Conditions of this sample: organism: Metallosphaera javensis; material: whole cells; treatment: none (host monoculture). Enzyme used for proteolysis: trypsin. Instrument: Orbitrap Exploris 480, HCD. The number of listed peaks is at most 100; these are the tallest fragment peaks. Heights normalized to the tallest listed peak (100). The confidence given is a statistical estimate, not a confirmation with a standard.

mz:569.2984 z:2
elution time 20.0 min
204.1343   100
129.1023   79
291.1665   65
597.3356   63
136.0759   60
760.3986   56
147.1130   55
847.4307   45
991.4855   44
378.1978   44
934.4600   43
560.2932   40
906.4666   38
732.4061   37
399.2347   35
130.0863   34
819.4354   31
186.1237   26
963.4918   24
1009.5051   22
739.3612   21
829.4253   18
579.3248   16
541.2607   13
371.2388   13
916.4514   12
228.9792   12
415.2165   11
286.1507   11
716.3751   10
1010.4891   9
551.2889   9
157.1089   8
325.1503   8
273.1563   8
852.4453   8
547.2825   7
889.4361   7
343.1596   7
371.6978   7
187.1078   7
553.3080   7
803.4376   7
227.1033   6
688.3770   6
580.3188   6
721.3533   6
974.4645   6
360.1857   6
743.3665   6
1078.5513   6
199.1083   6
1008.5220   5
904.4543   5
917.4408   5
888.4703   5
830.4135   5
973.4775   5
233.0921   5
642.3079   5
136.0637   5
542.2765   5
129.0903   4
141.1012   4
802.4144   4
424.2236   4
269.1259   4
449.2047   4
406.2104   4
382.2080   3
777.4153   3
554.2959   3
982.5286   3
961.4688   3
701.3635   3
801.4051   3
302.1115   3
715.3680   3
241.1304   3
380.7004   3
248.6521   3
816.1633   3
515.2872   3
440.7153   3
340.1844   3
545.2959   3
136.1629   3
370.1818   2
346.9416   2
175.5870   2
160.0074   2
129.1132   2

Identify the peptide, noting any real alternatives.
RELPTYSSGK
Certainty: 99%

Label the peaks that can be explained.
y1-H2O 129.1023
a1 129.1132
y1-NH3 130.0863
Y immonium 136.0759
y1 147.1130
y2-H2O 186.1237
y2-NH3 187.1078
internal-PT 199.1083
y2 204.1343
b2-NH3 269.1259
y3-H2O 273.1563
b2 286.1507
y3 291.1665
internal-ELP 340.1844
y4-H2O 360.1857
y7 2+ 370.1818
a3 371.2388
b6-H2O 2+ 371.6978
y4 378.1978
b6 2+ 380.7004
b3-NH3 382.2080
b3 399.2347
b7-H2O 2+ 415.2165
internal-PTYS 449.2047
y5 541.2607
precursor-H2O 2+ 560.2932
b5-H2O 579.3248
b5 597.3356
y6 642.3079
y7-H2O 721.3533
a6 732.4061
y7 739.3612
b6-NH3 743.3665
b6 760.3986
a7 819.4354
b7-H2O 829.4253
b7 847.4307
y8 852.4453
a8 906.4666
b8-H2O 916.4514
b8-NH3 917.4408
b8 934.4600
a9 963.4918
b9-H2O 973.4775
b9-NH3 974.4645
b9 991.4855

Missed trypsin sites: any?
The enzyme failed to cut after R1, giving a count of 1.